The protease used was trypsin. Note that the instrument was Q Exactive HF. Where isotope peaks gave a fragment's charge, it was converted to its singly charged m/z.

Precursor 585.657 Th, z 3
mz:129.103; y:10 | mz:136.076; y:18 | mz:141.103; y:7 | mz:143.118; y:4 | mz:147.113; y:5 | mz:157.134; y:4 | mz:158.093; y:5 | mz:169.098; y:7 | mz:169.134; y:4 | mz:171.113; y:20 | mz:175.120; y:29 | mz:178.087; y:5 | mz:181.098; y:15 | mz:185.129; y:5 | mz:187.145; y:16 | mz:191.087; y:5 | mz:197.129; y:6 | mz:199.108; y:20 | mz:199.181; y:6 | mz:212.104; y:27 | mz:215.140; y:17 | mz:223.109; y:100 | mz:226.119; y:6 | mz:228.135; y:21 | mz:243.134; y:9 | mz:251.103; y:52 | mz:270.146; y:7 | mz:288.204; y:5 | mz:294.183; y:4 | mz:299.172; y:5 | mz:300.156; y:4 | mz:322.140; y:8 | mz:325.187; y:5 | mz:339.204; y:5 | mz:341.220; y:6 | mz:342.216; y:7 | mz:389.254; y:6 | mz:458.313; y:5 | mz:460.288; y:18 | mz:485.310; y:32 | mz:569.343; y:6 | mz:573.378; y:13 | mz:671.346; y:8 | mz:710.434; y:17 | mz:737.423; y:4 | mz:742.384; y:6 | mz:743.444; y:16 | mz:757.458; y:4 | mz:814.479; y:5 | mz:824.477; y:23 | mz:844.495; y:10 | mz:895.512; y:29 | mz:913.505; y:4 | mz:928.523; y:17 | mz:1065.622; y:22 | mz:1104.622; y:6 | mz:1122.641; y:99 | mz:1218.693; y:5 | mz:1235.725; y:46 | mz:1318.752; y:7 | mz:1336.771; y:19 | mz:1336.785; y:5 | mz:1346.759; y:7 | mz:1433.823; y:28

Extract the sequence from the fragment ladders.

Precursor m/z 585.657, charge 3+, neutral mass 1753.949 Da.

y series, reading in from the C-terminus, initial value water plus a proton (19.018):
y1 175.120: +156.102 = R
y2 288.204: +113.084 = L/I
y3 389.254: +101.050 = T
y4 460.288: +71.034 = A
y5 573.378: +113.090 = L/I
y6 710.434: +137.056 = H
y7 824.477: +114.043 = N
y8 895.512: +71.035 = A
y10 1065.622: +170.110 = perhaps A + V, or G + L/I (order unknown)
y11 1122.641: +57.019 = G
y12 1235.725: +113.084 = L/I
y13 1336.771: +101.046 = T
y14 1433.823: +97.052 = P
Remaining mass between the last y ion and MH+: 321.13 = unidentified residues

From the N-terminus, the b series, with one proton (1.007) as its origin:
b2 251.103: +250.096 = perhaps S + Y (order unknown)
b3 322.140: +71.037 = A

Combined: [250.096 Da]APTLG[170.110 Da]ANHLATLR. These steps give only the mass of each gap. L stands for leucine or isoleucine, which have the same mass.

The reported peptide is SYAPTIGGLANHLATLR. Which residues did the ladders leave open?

The gap of 250.096 is SY, calculated 250.095.
The gap of 170.110 is GL, calculated 170.106.
The whole peptide comes to 1753.948 Da, against 1753.949 measured.

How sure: very high, 99%
Peak labels: 136.076 imm Y; 141.103 int AP-CO; 143.118 int IG-CO; 157.134 int LA-CO; 158.093 y(1)-NH3; 169.098 int AP; 171.113 int IG; 175.120 y(1); 181.098 int PT-H2O; 185.129 int LA; 187.145 int TI-CO; 197.129 int TI-H2O; 199.108 int PT; 215.140 int TI; 223.109 a(2); 228.135 int IGG; 251.103 b(2); 270.146 int APT; 288.204 y(2); 299.172 int LAN; 322.140 b(3); 341.220 int IGGL; 389.254 y(3); 460.288 y(4); 573.378 y(5); 710.434 y(6); 824.477 y(7); 895.512 y(8); 1065.622 y(10); 1104.622 y(11)-H2O; 1122.641 y(11); 1218.693 y(12)-NH3; 1235.725 y(12); 1318.752 y(13)-H2O; 1336.771 y(13); 1433.823 y(14)